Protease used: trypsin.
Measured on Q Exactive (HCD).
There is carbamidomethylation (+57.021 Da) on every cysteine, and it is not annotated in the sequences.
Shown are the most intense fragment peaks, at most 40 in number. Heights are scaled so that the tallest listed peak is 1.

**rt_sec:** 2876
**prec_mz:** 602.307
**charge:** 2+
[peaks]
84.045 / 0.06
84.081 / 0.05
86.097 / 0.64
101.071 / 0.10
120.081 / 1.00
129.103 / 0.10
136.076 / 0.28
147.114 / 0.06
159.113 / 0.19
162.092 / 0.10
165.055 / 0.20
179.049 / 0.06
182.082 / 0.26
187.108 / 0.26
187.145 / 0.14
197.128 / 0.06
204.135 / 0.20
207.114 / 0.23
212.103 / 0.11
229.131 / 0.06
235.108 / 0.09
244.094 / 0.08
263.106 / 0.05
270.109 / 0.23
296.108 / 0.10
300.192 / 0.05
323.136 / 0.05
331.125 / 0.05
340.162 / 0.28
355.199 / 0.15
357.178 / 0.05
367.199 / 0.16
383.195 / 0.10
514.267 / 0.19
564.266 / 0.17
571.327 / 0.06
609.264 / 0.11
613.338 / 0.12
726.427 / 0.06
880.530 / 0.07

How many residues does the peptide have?
The peptide has 10 residues.

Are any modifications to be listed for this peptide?
No, none to report.

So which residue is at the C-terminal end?
That is lysine (K).

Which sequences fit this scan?
FSDQLVFYGK [99%]

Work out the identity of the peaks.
[(84.045, "immonium Q-NH3"), (84.081, "immonium K-NH3"), (86.097, "immonium L/I"), (101.071, "immonium Q"), (120.081, "immonium F"), (129.103, "y1-H2O"), (136.076, "immonium Y"), (147.114, "y1"), (187.108, "y2-NH3"), (204.135, "y2"), (207.114, "a2"), (235.108, "b2"), (244.094, "int DQ"), (331.125, "int SDQ"), (355.199, "y6-NH3^2"), (357.178, "int DQL"), (367.199, "y3"), (514.267, "y4"), (613.338, "y5"), (726.427, "y6")]

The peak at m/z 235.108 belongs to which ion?
The peak at m/z 235.108 is assigned to b2, which represents the first 2 residues (FS), charge 1+.

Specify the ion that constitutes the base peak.
m/z 120.081 is immonium F: the immonium ion of phenylalanine.

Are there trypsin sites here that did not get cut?
No.